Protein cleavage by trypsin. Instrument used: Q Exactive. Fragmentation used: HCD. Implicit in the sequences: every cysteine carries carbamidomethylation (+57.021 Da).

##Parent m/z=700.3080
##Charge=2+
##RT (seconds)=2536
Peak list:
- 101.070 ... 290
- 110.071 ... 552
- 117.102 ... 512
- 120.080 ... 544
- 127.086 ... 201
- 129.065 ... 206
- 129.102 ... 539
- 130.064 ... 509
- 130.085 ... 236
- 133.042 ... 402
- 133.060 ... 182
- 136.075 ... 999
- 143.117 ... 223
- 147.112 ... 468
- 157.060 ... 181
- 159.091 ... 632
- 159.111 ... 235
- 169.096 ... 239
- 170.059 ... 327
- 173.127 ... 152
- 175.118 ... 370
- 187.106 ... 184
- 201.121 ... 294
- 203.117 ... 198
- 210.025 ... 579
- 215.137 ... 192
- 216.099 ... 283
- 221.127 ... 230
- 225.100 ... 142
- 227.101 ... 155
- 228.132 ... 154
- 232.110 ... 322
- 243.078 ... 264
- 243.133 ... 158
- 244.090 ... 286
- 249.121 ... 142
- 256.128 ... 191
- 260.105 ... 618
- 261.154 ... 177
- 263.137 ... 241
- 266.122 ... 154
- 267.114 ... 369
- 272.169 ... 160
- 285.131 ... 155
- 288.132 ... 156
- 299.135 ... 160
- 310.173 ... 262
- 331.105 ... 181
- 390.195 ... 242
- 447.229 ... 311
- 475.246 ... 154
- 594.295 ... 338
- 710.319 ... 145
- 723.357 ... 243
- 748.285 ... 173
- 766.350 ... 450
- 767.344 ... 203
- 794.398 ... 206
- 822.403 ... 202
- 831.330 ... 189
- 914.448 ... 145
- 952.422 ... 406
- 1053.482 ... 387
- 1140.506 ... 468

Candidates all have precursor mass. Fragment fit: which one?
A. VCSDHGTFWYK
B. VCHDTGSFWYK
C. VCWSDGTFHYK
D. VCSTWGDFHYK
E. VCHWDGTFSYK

Answer: D (VCSTWGDFHYK).

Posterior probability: 0.99
Explained peaks: immonium H (110.071) | immonium F (120.080) | y1-H2O (129.102) | y1-NH3 (130.085) | immonium C(cam) (133.042) | immonium Y (136.075) | y1 (147.112) | immonium W (159.091) | a2 (232.110) | b2 (260.105) | y2 (310.173) | y3 (447.229) | y4 (594.295) | y6 (766.350) | y7 (952.422) | y8 (1053.482) | y9 (1140.506)